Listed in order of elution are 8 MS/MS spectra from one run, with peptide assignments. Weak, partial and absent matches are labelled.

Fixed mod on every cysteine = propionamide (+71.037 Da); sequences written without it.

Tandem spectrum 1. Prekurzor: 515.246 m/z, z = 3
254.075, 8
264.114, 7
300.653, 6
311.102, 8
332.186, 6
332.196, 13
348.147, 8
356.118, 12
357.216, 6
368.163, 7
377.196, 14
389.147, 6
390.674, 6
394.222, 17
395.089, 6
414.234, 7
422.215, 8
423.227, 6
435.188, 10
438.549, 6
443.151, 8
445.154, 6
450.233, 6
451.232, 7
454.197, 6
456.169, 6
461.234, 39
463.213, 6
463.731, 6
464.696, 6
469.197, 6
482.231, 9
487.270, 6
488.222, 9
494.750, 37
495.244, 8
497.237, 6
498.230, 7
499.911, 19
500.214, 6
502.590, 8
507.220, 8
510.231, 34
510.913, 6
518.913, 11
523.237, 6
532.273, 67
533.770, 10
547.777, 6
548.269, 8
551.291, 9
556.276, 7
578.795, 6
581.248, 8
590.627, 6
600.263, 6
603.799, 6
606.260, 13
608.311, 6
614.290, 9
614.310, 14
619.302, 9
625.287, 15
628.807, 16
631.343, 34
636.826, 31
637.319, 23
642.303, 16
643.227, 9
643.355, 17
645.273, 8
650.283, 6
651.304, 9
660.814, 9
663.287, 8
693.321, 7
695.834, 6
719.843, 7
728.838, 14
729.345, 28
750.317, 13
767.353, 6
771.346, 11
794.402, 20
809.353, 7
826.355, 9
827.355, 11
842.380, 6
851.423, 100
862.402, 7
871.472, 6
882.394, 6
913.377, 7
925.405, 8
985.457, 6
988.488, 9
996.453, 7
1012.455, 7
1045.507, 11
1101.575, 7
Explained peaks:
* 254.08 = b3-H2O
* 311.10 = b4-H2O
* 332.20 = y4
* 422.22 = internal GNLH
* 443.15 = b5
* 461.23 = y5
* 494.75 = y10²⁺
* 532.27 = y6
* 551.29 = y11²⁺
* 608.31 = y12²⁺
* 614.31 = y7-NH3
* 631.34 = y7
* 636.83 = y13²⁺
* 750.32 = b8
* 794.40 = y8
* 851.42 = y9
* 913.38 = b9
* 988.49 = y10
* 1012.46 = b10
* 1101.58 = y11
Proposed peptides:
#1 DSS(-h2o)GNLHGYVAEGGAK: 0.30
#2 DS(-h2o)SGNLHGYVAEGGAK: 0.30
#3 D(-h2o)SSGNLHGYVAEGGAK: 0.25
These differ only in where the modification sits.
Organism: Homo sapiens

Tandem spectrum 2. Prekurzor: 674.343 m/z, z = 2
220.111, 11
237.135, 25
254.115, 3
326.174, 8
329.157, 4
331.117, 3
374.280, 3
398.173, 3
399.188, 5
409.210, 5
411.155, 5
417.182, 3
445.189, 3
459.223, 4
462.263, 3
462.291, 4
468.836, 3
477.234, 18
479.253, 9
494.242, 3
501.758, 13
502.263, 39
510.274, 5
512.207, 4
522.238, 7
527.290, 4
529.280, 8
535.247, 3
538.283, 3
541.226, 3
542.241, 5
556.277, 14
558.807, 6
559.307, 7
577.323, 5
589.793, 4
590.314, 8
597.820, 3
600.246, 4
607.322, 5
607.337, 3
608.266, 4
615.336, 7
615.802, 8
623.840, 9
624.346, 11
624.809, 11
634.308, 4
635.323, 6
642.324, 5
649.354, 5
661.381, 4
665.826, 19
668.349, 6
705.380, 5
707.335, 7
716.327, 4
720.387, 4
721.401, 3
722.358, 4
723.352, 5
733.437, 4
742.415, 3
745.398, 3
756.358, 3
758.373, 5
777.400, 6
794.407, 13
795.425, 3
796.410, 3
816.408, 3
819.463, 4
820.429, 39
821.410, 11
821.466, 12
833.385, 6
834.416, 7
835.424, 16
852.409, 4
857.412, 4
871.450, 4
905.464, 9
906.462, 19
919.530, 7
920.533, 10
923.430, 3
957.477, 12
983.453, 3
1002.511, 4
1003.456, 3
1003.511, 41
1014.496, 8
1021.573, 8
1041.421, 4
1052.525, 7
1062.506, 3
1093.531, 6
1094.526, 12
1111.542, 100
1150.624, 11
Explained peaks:
* 237.14 = b2
* 459.22 = y4-H2O
* 477.23 = y4
* 522.24 = internal PGYGF
* 556.28 = y10²⁺
* 590.31 = y5
* 615.80 = y11-H2O²⁺
* 624.81 = y11²⁺
* 635.32 = internal PGYGFL
* 665.83 = precursor-NH3²⁺
* 758.37 = b7
* 794.41 = y7
* 871.45 = b8
* 957.48 = y8
* 1014.50 = y9
* 1093.53 = y10-H2O
* 1094.53 = y10-NH3
* 1111.54 = y10
Proposed peptides:
#1 VHPGYGFLSENK: 0.99
Formula: C62H90N16O18 | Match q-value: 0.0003 | Organism: Homo sapiens | Peptide ends: one end was not made by the enzyme | Order taken from the database: G6-F7, S9-K12

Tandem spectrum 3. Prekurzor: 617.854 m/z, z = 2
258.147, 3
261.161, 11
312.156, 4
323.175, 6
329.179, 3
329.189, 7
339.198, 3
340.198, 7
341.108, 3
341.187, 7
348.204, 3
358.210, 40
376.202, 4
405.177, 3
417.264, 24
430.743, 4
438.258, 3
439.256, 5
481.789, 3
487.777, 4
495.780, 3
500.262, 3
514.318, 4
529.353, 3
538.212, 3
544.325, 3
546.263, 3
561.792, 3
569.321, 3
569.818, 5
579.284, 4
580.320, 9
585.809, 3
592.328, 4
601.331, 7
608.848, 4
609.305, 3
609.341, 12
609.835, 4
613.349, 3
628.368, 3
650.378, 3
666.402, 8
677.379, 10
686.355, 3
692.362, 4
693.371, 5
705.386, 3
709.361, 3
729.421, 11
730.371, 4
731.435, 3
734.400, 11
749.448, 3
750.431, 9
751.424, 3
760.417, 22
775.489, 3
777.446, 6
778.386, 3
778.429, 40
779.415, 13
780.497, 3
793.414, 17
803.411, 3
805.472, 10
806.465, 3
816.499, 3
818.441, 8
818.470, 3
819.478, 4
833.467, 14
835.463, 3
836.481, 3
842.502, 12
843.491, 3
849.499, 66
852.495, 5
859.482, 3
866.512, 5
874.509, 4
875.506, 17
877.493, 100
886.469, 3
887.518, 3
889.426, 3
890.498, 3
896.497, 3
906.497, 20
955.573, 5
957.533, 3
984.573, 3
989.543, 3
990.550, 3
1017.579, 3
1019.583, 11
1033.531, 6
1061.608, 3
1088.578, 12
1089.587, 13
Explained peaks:
* 261.16 = b2
* 339.20 = b5²⁺
* 340.20 = y3-H2O
* 341.19 = y3-NH3
* 358.21 = y3
* 417.26 = b3
* 430.74 = b7-NH3²⁺
* 439.26 = b7²⁺
* 487.78 = b8²⁺
* 514.32 = b4
* 544.33 = y9²⁺
* 608.85 = precursor-H2O²⁺
* 609.34 = precursor-NH3²⁺
* 677.38 = b5
* 750.43 = a6
* 760.42 = b6-H2O
* 778.43 = b6
* 818.44 = y7
* 849.50 = a7
* 859.48 = b7-H2O
* 877.49 = b7
* 957.53 = b8-NH3
* 1088.58 = b9
* 1089.59 = b9+i
Proposed peptides:
#1 FLRPYTVPNK: 0.99
Formula: C59H91N15O14 | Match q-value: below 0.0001 | Organism: Homo sapiens | Peptide ends: one end was not made by the enzyme | Order taken from the database: none

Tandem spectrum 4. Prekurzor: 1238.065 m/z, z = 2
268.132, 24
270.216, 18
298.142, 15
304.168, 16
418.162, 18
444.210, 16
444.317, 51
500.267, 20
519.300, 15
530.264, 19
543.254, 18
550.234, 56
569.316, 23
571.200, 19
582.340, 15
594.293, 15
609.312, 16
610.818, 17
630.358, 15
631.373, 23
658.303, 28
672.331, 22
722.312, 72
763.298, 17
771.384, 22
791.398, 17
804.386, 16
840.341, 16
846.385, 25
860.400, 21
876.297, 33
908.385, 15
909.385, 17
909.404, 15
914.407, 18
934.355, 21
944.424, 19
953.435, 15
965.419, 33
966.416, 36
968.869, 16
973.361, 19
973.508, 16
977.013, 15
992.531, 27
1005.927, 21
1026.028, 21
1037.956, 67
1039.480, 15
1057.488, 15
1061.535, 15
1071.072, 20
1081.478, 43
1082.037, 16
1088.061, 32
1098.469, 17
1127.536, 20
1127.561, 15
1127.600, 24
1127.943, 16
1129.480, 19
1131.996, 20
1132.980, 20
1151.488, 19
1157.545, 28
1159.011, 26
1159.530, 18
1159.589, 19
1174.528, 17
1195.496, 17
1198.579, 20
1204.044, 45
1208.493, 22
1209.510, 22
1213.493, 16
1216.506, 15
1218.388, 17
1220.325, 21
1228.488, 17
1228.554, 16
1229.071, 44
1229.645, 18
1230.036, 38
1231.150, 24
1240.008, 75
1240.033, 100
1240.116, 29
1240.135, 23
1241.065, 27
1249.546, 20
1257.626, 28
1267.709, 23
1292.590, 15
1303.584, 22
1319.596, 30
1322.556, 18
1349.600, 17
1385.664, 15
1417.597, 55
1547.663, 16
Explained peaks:
* 550.23 = y4
* 672.33 = b6
* 722.31 = y6
* 846.39 = b7
* 908.39 = y7
* 909.39 = y7+i
* 965.42 = y8
* 966.42 = y8+i
* 1037.96 = y17²⁺
* 1081.48 = y18²⁺
* 1132.00 = y19²⁺
* 1159.59 = b10
* 1229.07 = precursor-H2O²⁺
* 1417.60 = y12
Proposed peptides:
#1 LVTSPCCIVTSTYGWTAN(deam)MER: 0.90
Formula: C106H167N27O35S3 | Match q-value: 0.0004 | Organism: Homo sapiens | Order taken from the database: L1-V2, P5-C6, I8-V9, S11-Y13, T16-A17, N18-R21

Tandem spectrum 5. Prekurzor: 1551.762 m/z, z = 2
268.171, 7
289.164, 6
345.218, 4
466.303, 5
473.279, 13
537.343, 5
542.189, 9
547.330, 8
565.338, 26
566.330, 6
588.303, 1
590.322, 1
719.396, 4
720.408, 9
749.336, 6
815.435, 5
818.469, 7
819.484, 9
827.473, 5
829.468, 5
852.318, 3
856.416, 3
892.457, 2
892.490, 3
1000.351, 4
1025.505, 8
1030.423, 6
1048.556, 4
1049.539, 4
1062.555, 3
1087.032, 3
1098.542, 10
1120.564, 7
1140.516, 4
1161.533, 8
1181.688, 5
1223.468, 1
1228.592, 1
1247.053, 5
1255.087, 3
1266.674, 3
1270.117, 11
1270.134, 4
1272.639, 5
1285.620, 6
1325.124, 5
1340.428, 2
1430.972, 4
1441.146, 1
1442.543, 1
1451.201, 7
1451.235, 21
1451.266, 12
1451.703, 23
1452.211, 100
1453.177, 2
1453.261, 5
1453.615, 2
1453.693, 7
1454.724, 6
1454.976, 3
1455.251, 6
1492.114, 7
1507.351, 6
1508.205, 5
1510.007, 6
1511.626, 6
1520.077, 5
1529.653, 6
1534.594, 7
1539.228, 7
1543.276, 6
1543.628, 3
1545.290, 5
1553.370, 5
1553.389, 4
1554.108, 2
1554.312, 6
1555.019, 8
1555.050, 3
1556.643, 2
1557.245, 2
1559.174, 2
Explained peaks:
* 289.16 = y2
* 473.28 = y4
* 547.33 = b6-H2O
* 565.34 = b6
* 588.30 = y5
* 719.40 = b8
* 815.44 = y7
* 818.47 = b9
* 1048.56 = b11-H2O
* 1049.54 = y9
* 1120.56 = y10
* 1266.67 = b13
* 1451.70 = y28²⁺
* 1543.28 = precursor-NH3²⁺
Proposed peptides:
#1 TVPPAVPGVTFLSGGQSEEEASFNLN(deam)AINR: 0.85
Formula: C136H212N36O47 | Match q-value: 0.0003 | Organism: Homo sapiens | Order taken from the database: T1-V2, P3-V6, P7-G8, T10-S13, G14-E20, S22-F23, N24-L25, A27-I28, N29-R30

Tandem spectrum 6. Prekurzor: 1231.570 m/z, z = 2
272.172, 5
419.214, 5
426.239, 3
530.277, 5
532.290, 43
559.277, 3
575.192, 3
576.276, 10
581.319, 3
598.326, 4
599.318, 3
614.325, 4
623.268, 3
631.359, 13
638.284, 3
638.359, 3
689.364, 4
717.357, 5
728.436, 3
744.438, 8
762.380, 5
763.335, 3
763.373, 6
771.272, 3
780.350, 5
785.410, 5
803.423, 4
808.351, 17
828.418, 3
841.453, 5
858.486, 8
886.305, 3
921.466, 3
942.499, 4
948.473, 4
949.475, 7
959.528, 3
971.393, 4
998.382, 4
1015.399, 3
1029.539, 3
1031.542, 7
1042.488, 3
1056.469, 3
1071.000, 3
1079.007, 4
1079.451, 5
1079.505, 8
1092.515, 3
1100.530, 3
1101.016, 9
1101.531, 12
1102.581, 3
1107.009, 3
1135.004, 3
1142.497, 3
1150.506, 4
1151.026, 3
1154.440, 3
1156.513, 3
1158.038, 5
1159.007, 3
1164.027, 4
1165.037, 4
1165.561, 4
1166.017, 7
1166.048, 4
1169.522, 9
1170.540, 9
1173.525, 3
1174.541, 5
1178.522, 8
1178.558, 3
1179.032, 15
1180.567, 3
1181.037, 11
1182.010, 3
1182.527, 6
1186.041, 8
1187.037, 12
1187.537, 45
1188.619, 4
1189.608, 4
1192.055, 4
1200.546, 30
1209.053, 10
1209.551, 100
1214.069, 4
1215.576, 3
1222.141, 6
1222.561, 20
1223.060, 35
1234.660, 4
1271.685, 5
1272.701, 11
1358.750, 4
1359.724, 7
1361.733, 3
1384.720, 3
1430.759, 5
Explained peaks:
* 272.17 = y2
* 532.29 = y4
* 614.33 = y5-NH3
* 631.36 = y5
* 689.36 = a7
* 717.36 = b7
* 744.44 = y6
* 841.45 = y7-NH3
* 858.49 = y7
* 942.50 = y8-NH3
* 959.53 = y8
* 998.38 = b9
* 1100.53 = y19²⁺
* 1158.04 = y20²⁺
* 1222.56 = precursor-H2O²⁺
* 1223.06 = precursor-NH3²⁺
* 1234.66 = y10
Proposed peptides:
#1 FDGALNVDLTEFQTNLVPYPR and an iron(III) ion in place of three protons (+52.911 Da), position not fixed by the fragments: 0.90

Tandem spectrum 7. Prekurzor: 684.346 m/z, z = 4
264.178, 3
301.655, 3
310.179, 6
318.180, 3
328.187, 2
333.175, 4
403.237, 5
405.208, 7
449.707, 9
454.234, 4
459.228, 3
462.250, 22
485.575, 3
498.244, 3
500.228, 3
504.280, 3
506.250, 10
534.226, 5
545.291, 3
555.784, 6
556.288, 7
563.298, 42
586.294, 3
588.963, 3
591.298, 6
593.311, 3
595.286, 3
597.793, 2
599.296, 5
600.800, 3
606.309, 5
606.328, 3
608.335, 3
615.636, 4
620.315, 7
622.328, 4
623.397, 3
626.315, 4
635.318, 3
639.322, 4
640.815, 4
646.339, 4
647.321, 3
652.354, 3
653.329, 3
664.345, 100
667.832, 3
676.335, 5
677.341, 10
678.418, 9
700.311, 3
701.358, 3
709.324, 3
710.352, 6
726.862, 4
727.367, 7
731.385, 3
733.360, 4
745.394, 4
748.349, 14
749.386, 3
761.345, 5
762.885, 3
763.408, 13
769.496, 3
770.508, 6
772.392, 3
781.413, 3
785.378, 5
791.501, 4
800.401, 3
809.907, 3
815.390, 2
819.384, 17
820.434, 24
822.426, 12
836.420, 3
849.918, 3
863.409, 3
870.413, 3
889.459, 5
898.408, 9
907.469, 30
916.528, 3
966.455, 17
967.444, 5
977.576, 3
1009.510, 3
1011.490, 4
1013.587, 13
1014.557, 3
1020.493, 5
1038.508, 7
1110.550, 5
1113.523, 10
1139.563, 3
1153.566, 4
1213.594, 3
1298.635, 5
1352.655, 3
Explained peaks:
* 310.18 = b3-H2O
* 328.19 = b3
* 454.23 = y8²⁺
* 462.25 = y3
* 545.29 = y4-H2O
* 563.30 = y4
* 646.34 = y5-H2O
* 647.32 = y5-NH3
* 664.35 = y5
* 762.89 = b14²⁺
* 763.41 = y6
* 820.43 = y7
* 889.46 = y8-H2O
* 907.47 = y8
* 1020.49 = y9-H2O
* 1038.51 = y9
* 1139.56 = y10
Proposed peptides:
#1 LP(ox)TPTYGDLNHLVSATMSGVTTCLR: 0.35

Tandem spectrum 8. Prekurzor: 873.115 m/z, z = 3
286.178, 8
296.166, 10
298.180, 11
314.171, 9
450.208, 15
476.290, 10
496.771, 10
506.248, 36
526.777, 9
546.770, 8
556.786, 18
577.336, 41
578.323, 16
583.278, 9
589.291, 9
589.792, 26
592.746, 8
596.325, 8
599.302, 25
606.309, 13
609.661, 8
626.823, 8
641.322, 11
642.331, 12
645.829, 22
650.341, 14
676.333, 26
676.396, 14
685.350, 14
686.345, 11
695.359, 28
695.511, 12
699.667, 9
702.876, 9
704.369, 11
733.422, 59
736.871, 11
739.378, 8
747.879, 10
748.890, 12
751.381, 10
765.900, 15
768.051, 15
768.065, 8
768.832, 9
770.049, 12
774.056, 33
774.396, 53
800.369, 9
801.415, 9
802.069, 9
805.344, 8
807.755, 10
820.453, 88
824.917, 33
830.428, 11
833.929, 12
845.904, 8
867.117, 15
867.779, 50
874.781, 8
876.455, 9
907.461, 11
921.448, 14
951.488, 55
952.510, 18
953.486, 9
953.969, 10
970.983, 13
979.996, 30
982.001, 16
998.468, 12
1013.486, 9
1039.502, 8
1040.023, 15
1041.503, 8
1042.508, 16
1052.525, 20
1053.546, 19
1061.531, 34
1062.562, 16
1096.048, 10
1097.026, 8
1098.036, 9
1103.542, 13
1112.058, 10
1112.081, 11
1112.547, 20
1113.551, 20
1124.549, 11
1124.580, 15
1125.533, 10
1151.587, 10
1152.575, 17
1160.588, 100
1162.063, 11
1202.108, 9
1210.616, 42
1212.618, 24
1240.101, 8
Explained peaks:
* 298.18 = b3
* 476.29 = y4
* 526.78 = y10²⁺
* 577.34 = y5
* 589.29 = b11-H2O²⁺
* 641.32 = b6-H2O
* 645.83 = b12-H2O²⁺
* 676.40 = y6
* 695.36 = b13-H2O²⁺
* 702.88 = y14-H2O²⁺
* 704.37 = b13²⁺
* 733.42 = y7
* 739.38 = b14-NH3²⁺
* 747.88 = b14²⁺
* 774.06 = y22³⁺
* 774.40 = b15-H2O²⁺
* 820.45 = y8
* 824.92 = b16-H2O²⁺
* 833.93 = b16²⁺
* 867.12 = precursor-H2O³⁺
* 951.49 = y9
* 970.98 = y19-H2O²⁺
* 980.00 = y19²⁺
* 1041.50 = b10-NH3
* 1052.53 = y10
* 1061.53 = y20²⁺
* 1103.54 = y21-NH3²⁺
* 1112.06 = y21²⁺
* 1113.55 = b22-NH3²⁺
* 1151.59 = y22-H2O²⁺
* 1160.59 = y22²⁺
* 1202.11 = y23²⁺
* 1210.62 = y12
Proposed peptides:
#1 LTT(-h2o)PTYGDLNHLVSATMSGVTTSLR: 0.65
#2 LT(-h2o)TPTYGDLNHLVSATMSGVTTSLR: 0.20
These differ only in where the modification sits.
Organism: Homo sapiens

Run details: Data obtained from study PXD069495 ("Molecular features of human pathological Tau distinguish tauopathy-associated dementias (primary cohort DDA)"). The sample was prepared from Homo sapiens. Sample details: material: cerebral cortex; clinical group: Alzheimer disease; extract: sarkosyl-insoluble fraction. Digestion enzyme: trypsin. MS/MS acquired on timsTOF Pro.